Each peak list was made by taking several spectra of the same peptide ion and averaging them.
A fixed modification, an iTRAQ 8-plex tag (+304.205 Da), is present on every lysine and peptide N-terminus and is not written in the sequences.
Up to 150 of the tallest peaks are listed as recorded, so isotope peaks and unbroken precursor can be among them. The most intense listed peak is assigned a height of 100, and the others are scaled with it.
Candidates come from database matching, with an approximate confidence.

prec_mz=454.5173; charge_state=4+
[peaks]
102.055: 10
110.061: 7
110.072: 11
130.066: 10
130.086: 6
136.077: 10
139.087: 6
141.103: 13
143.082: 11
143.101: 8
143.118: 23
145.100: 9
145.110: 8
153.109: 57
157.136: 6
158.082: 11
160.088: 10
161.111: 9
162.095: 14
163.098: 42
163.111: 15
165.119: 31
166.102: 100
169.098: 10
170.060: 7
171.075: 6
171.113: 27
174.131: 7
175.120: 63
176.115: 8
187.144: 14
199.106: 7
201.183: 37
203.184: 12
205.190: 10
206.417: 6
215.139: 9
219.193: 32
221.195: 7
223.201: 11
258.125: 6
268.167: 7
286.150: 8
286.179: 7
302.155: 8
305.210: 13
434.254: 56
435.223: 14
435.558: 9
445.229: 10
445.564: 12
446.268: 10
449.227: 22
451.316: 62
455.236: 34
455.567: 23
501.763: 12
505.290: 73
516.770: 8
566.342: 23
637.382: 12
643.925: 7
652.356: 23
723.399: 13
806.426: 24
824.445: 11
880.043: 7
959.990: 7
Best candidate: EAFATIAVAADK
How sure: firm, 99%
Not ruled out: n/a
Bonds covered: 8 of 11
Organism: Escherichia coli
Peak assignments:
mz,ion
451.316,y(1)
566.342,y(2)
637.382,y(3)
434.254,b(1)
505.290,b(2)
652.356,b(3)
723.399,b(4)
824.445,b(5)
806.426,b(5)-H2O
268.167,int(ATI-H2O)
286.179,int(ATI)
102.055,E immonium
305.210,tag ion

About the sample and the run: The analysed material came from Escherichia coli. The spectra were recorded with HCD fragmentation.